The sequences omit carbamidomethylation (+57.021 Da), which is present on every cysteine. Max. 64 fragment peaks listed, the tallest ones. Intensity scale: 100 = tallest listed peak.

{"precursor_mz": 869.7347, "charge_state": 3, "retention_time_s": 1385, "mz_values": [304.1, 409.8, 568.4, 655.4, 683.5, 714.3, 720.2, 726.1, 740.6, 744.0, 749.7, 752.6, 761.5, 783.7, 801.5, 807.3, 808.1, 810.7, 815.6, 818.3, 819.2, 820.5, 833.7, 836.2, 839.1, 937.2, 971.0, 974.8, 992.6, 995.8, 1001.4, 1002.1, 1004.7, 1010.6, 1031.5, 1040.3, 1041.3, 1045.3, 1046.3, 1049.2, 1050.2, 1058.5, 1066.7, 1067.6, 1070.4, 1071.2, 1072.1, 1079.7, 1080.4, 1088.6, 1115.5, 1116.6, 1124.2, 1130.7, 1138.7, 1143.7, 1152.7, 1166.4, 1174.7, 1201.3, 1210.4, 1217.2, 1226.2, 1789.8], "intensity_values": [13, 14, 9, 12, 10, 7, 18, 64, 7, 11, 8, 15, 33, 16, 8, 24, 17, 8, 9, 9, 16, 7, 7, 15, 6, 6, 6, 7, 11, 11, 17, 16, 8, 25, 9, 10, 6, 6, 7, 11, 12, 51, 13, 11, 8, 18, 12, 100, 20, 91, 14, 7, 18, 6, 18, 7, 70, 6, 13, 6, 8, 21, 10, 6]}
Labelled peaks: y2+ +ER 304.1 | y7+ 818.3 | y7++ 409.8 | y10++ +STE 568.4 | y12++ +TE 683.5 | y13++ +R 761.5 | y14++ +D 819.2 | y18++ 1004.7 | y19++ +A 1040.3 | y20++ +P 1088.6 | y21++ +A 1124.2 | y21+++ 749.7 | y22++ +T 1174.7 | y22+++ 783.7 | y23++ +A 1210.4 | y23+++ 807.3 | y24+++ +S 836.2 | b9+ 714.3 | b18+ 1789.8 | b20++ +TG 974.8 | b23++ +ARE 1152.7 | b24++ +E 1217.2 | b19-H2O++ 937.2 | b23-H2O++ 1143.7 | y20+++ or b22+++ 726.1 | b21-NH3++ or b21-H2O++ 1001.4
Interpretation: TSATAPAGGEQDRTESTETGAREER
Assignment confidence: 0.99
Monoisotopic mass: 2606.1804 Da | Precursor error: +0.7 ppm | Matched intensity: 49% | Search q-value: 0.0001 | From protein: Voltage-dependent N-type calcium channel subunit alpha-1B (Cacna1b, O55017) | Organism: Mus musculus | Residues the ladder does not order: E10-Q11, T14-E15, S16-E18, T19-G20, A21-E23

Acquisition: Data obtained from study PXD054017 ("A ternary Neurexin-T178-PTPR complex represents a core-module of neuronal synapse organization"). Species in the dataset: Mus musculus and Rattus norvegicus. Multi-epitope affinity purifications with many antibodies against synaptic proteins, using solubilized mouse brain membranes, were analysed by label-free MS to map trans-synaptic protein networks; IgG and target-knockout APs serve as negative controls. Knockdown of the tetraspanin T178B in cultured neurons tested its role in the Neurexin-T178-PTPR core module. Conditions of this sample: material: brain membrane fraction; genotype: NRX3 knockout; treatment: affinity purification with anti-NRX3; method: Orbitrap Elite, CID top10. Proteolytic enzyme: trypsin. Fragmented using CID. Fragment m/z values are accurate only to about 0.5.